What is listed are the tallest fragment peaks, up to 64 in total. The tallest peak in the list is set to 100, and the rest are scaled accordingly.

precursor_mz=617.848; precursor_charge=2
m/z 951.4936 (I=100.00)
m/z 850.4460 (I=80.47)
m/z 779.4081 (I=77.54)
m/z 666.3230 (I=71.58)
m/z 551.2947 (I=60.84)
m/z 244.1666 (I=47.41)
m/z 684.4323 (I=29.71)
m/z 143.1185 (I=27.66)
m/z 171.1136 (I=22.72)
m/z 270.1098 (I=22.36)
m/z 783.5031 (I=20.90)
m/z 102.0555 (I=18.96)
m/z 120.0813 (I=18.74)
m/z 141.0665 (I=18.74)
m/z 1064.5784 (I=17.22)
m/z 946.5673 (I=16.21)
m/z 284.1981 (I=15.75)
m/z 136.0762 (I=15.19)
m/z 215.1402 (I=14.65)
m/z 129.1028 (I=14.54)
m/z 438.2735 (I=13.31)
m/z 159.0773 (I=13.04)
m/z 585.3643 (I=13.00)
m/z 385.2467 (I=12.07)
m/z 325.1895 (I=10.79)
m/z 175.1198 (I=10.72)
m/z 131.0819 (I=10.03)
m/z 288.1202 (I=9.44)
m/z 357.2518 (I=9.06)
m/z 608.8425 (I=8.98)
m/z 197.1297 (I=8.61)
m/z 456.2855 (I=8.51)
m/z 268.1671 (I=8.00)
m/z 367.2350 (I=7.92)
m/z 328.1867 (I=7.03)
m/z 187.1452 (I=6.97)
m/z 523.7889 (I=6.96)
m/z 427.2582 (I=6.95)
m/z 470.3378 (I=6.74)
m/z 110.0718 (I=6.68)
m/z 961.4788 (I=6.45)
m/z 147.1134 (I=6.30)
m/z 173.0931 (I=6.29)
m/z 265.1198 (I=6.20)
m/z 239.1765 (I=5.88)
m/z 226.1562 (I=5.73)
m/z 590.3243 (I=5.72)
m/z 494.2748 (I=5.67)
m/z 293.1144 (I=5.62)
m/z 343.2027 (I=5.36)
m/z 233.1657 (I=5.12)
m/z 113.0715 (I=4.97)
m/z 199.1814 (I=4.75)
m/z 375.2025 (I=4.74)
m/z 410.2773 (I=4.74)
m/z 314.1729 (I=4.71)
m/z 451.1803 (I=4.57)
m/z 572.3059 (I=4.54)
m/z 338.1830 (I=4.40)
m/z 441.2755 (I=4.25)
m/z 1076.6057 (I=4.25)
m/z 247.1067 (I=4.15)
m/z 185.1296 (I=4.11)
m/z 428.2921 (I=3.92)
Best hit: GLLTALDGGVYR (firm)
Chemical formula: C55H91N15O17
Calculated mass: 1233.6717 Da
Share of listed intensity explained: 60%
Bonds covered: 9 of 11
Protein match: histidine kinase (DVU_0258, Q72FF6)
Location: 427-438
Order not shown by the fragments: G1-L2, G9-V10
Fragment matches: {"y1+": 175.12, "y2+": 338.18, "y4+": 494.27, "y5+": 551.29, "y6+": 666.32, "y7+": 779.41, "y8+": 850.45, "y9+": 951.49, "y10+": 1064.58, "b2+": 171.11, "b3+": 284.20, "b4+": 385.25, "b5+": 456.29, "y10-H2O++": 523.79, "b4-H2O+": 367.24, "b5-H2O+": 438.27, "a2+": 143.12, "a5+": 428.29, "prec-H2O++": 608.84, "int(TA)": 173.09, "int(AL)": 185.13, "int(LT-CO)": 187.15, "int(LT-H2O)": 197.13, "int(LT)": 215.14, "Imm-Y": 136.08}
Likely interfering peptide: GTEYVVDLLPK, charge 2, m/z 617.35; its peaks: y1+ 147.11, b2+ 159.08, y2+ 244.17, b3+ 288.12, y3+ 357.25, y4+ 470.34, y5+ 585.36, y6+ 684.43, y7+ 783.50, y8+ 946.57

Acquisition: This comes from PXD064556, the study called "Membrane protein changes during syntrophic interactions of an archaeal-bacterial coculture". Species in the dataset: Nitratidesulfovibrio vulgaris str. Hildenborough and Methanococcus maripaludis S2. Recorded for this sample: material: whole cells; medium: CCMA medium, anaerobic, 37 °C; time: stationary phase. Cleaved with trypsin. The fragmentation method was HCD, and the measurements were made on Orbitrap Exploris 480.